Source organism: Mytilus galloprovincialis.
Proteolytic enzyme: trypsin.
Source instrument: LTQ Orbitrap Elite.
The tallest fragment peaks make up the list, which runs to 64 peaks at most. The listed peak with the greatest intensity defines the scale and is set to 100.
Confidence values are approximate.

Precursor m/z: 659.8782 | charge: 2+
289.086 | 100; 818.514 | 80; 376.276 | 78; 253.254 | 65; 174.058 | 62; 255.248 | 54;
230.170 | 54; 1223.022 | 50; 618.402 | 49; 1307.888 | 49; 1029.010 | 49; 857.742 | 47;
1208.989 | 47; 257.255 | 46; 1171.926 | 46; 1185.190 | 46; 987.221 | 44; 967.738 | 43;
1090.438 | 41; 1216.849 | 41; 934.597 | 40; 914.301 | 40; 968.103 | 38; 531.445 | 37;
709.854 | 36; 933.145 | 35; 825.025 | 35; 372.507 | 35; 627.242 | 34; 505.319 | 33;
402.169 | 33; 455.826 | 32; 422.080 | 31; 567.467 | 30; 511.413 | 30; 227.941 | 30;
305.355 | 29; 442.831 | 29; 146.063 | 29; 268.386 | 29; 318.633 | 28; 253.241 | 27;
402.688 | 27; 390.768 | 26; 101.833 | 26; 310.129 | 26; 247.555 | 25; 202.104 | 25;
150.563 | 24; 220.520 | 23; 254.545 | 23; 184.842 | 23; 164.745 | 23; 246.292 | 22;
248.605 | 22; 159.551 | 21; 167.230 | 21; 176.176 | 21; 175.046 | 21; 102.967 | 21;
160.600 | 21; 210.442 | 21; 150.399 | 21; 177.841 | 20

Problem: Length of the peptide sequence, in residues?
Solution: Its length is 9 residues.

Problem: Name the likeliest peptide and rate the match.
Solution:
  [Acetyl]-MDLVSILEK[TMT6plex] (99%)

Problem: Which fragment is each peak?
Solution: 376.28 y1, 505.32 y2, 618.40 y3, 818.51 y5, 174.06 b1, 289.09 b2, 402.17 b3, 146.06 a1, 230.17 tag ion

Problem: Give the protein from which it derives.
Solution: Importin N-terminal domain-containing protein (MGAL_10B008018, A0A8B6EVV6), residues 1 to 9.

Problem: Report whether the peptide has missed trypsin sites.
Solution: No.

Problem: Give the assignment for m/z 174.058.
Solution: Ion b1 is the peak at m/z 174.058: the first residue (M), charge 1+.

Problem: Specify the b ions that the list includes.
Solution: b1, b2 and b3.